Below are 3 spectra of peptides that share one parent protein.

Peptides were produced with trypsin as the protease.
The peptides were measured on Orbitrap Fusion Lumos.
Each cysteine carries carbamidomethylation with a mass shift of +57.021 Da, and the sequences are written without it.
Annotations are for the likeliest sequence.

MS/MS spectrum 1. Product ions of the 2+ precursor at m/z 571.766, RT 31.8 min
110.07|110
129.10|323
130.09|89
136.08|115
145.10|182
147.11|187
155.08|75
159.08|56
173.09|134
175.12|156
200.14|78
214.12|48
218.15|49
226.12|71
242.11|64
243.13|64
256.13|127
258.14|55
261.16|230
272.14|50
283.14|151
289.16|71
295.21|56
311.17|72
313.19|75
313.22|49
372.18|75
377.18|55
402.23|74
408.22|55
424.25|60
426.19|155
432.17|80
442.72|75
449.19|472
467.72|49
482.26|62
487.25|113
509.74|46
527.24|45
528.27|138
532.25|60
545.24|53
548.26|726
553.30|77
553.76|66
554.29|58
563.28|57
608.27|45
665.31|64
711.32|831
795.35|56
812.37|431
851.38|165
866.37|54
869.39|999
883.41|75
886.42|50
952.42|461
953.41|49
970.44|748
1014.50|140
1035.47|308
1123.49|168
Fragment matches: y1 +R at 175.12; y2 +N at 289.16; y3 +C at 449.19; y4 +V at 548.26; y5 +Y at 711.32; y6 +T at 812.37; y7 +G at 869.39; y8 +T at 970.44; b2 +AT at 173.09; y2-NH3 at 272.14; y3-NH3 at 432.17; y7-H2O at 851.38; y7-H2O^2 at 426.19; y8-H2O at 952.42; y8-NH3 at 953.41; y9-H2O^2 at 527.24; b2-H2O at 155.08; b3-H2O at 256.13; a2 at 145.10; internal TG at 159.08; immonium Y at 136.08
Ranking:
1. ATTGTYVCNR	near certain

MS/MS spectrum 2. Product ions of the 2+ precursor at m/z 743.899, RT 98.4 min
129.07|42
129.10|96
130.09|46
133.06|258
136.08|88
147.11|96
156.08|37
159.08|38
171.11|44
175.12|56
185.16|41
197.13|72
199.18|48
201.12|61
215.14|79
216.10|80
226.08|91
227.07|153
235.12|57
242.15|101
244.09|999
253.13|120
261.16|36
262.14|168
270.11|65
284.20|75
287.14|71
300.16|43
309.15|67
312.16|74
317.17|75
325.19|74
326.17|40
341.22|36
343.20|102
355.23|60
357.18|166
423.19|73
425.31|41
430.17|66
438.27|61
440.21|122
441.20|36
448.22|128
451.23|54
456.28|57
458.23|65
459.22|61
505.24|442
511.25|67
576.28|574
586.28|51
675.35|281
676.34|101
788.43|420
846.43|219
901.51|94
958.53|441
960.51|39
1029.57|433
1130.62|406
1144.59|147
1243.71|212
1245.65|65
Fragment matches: y1 +K at 147.11; y2 +D at 262.14; y3 +W at 448.22; y4 +G at 505.24; y5 +A at 576.28; y6 +V at 675.35; y7 +L at 788.43; y8 +I at 901.51; y9 +G at 958.53; y10 +A at 1029.57; y11 +T at 1130.62; y12 +L at 1243.71; b2 +DQ at 244.09; b3 +L at 357.18; b4 +T at 458.23; b6 +AG at 586.28; y1-H2O at 129.10; y1-NH3 at 130.09; b2-H2O at 226.08; b2-NH3 at 227.07; b4-H2O at 440.21; b5-H2O at 511.25; a2 at 216.10; internal AG at 129.07; internal GI at 171.11; internal LT-H2O at 197.13; internal LT at 215.14; internal QL at 242.15; internal GIL at 284.20; internal QLT-H2O at 325.19; internal LVAG at 341.22; internal QLT at 343.20; internal AGIL at 355.23; internal AGWD at 430.17
Ranking:
1. DQLTAGILVAGWDK	near certain

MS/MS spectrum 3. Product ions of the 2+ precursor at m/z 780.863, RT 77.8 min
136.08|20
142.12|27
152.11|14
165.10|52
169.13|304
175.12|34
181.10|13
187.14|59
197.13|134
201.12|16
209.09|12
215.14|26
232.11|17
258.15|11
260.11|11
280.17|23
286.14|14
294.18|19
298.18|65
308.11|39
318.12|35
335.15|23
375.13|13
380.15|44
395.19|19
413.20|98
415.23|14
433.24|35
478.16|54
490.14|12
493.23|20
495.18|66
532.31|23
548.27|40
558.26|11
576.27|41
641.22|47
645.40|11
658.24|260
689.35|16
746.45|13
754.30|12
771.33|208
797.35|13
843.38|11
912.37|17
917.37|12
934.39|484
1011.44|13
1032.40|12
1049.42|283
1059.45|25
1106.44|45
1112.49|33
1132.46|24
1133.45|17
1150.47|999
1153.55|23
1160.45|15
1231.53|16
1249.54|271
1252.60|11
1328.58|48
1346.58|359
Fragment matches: y1 +R at 175.12; y2 +C at 335.15; y3 +C at 495.18; y4 +Y at 658.24; y5 +I at 771.33; y6 +Y at 934.39; y7 +D at 1049.42; y8 +T at 1150.47; y9 +V at 1249.54; y10 +P at 1346.58; b2 +LT at 215.14; y2-NH3 at 318.12; y3-NH3 at 478.16; y4-NH3 at 641.22; y5-NH3 at 754.30; y6-NH3 at 917.37; y7-NH3 at 1032.40; y8-H2O at 1132.46; y8-NH3 at 1133.45; y9-H2O at 1231.53; y10-H2O at 1328.58; b2-H2O at 197.13; b3-H2O at 294.18; a2 at 187.14; internal VT at 201.12; internal TPV-H2O at 280.17; internal TPV at 298.18; internal TDY at 380.15; internal PVTD at 413.20; internal TDYI at 493.23; internal PVTDY at 576.27; internal PVTDYI at 689.35; immonium Y at 136.08
Ranking:
1. LTPVTDYIYCCR	near certain

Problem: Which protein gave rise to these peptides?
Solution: Proteasome subunit beta (g.29147, A0A1B6EJL9, Cuerna arida).

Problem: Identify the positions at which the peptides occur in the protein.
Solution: ATTGTYVCNR (44-53), LTPVTDYIYCCR (58-69), DQLTAGILVAGWDK (116-129).

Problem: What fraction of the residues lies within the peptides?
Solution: 36 of 226 residues; coverage 16%.